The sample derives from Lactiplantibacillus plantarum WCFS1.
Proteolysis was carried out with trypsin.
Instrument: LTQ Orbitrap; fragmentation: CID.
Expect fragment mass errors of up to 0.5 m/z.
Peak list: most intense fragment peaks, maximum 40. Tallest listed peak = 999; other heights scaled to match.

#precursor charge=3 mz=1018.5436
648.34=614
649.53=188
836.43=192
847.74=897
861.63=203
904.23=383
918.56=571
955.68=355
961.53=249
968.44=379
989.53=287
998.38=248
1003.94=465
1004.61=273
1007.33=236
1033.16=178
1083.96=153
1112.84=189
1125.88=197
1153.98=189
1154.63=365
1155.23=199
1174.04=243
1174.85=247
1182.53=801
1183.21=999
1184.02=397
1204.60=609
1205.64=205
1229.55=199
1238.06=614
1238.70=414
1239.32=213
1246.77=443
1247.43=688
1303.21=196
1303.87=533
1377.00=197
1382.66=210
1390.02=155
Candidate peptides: unknown
Measured neutral mass: 3052.609 Da